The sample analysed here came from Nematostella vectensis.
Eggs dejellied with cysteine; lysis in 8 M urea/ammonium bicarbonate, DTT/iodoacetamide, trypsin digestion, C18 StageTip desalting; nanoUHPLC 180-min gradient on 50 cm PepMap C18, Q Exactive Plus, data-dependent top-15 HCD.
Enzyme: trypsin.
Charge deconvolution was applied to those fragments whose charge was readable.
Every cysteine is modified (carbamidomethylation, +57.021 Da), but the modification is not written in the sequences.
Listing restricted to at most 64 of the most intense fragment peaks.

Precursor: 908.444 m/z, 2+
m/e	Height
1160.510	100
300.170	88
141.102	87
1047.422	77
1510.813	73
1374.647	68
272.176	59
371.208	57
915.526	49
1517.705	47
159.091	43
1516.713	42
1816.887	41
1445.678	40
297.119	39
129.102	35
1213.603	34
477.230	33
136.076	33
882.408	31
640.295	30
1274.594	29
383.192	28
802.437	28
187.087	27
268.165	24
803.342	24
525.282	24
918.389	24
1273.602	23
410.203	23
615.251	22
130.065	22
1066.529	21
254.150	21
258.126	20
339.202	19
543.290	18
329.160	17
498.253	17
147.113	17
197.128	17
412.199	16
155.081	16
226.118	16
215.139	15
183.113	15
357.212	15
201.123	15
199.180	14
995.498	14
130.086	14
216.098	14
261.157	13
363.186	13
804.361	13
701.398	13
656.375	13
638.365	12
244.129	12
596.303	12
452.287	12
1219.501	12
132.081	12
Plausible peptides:
  IWAATLIEDYYNTDK	99%
PTMs: none | Calculated mass: 1814.8727 Da | Cleavages seen: 11 of 14 | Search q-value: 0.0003 | Protein match: Integrin alpha-2 domain-containing protein (NEMVEDRAFT_v1g238305, A7RHH6) | Protein's organism: Nematostella vectensis | Neutral mass: 1814.873 Da | Residues the ladder does not order: I1-W2, D9-Y10, T13-D14
Assigned peaks: {"147.113": "y1", "363.186": "y3", "477.230": "y4", "640.295": "y5", "918.389": "y7", "1047.422": "y8", "1160.510": "y9", "1273.602": "y10", "1374.647": "y11", "1445.678": "y12", "1516.713": "y13", "300.170": "b2", "371.208": "b3", "543.290": "b5", "656.375": "b6", "129.102": "y1-H2O", "130.086": "y1-NH3", "244.129": "y2-H2O", "525.282": "b5-H2O", "638.365": "b6-H2O", "272.176": "a2", "197.128": "int TL-H2O", "215.139": "int TL", "216.098": "int NT", "258.126": "int WA", "329.160": "int WAA", "357.212": "int AATL", "136.076": "imm Y", "159.091": "imm W", "1517.705": "y13 13C"}